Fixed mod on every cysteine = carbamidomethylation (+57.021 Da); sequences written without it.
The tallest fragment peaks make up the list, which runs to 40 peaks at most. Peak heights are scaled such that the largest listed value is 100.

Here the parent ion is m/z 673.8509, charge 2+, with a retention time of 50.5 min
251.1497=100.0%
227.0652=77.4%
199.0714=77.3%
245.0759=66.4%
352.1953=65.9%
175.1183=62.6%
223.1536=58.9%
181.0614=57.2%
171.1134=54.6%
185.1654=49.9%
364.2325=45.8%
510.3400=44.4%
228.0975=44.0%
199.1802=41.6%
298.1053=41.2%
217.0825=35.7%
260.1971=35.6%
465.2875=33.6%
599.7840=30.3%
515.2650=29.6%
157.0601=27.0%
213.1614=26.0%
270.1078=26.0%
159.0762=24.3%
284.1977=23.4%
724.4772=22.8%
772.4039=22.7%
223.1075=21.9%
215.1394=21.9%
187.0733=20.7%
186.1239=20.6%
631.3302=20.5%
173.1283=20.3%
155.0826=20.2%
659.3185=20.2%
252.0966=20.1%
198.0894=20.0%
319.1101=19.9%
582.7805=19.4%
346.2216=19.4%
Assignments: 217.08: a2 | 227.07: b2-H2O | 245.08: b2 | 260.20: y2 | 298.11: b3-H2O | 352.20: int TLH | 364.23: int LHI | 510.34: y4 | 515.27: int YTLH | 724.48: y6
Putative IDs:
- EDAGSYTLHIIK (0.90)
Calculated monoisotopic mass: 1345.6878 Da
Observed mass: 1345.687 Da

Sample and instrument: The biological source of the sample is Homo sapiens. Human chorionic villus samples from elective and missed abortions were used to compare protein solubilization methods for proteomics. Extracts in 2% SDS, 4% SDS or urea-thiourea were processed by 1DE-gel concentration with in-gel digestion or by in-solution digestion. Recorded for this sample: material: chorionic villus. Proteolytic enzyme: trypsin. The instrument was Q Exactive.